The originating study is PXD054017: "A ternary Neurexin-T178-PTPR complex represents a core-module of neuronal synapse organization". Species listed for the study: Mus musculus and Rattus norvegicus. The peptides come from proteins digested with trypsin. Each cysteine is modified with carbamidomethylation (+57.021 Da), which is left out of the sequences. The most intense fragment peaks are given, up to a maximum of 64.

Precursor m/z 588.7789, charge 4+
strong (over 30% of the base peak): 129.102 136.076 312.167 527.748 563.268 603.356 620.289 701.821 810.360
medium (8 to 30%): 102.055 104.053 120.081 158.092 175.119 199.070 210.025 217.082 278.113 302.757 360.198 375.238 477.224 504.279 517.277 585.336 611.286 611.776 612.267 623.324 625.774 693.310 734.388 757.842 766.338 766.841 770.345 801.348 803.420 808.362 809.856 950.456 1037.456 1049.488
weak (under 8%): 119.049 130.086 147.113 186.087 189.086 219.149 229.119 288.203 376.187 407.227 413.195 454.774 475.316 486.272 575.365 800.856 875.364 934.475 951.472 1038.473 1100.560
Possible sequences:
1. KFVEVMSEYNATQSDYRER (0.99)
Mods: none | Formula: C101H154N28O35S | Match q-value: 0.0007
Ions assigned: y1 = 175.119 | y4 = 623.324 | y4^2 = 312.167 | y6^2 = 413.195 | y7^2 = 477.224 | y8^2 = 527.748 | y9^2 = 563.268 | y10^2 = 620.289 | y11^2 = 701.821 | y12^2 = 766.338 | y13^2 = 809.856 | y14^2 = 875.364 | b3 = 375.238 | b4 = 504.279 | b5 = 603.356 | b6 = 734.388 | b8 = 950.456 | y1-NH3 = 158.092 | y6-NH3 = 808.362 | y8-NH3 = 1037.456 | y10-H2O^2 = 611.286 | y10-NH3^2 = 611.776 | y11-NH3^2 = 693.310 | y13-H2O^2 = 800.856 | y13-NH3^2 = 801.348 | b4-H2O = 486.272 | b5-H2O = 585.336 | b7-H2O = 803.420 | int. NA = 186.087 | int. SE-CO = 189.086 | int. SE-H2O = 199.070 | int. SE = 217.082 | int. VE = 229.119 | int. YN = 278.113 | int. FVE = 376.187 | immonium E = 102.055 | immonium M = 104.053 | immonium F = 120.081 | immonium Y = 136.076 | y12^2 isotope = 766.841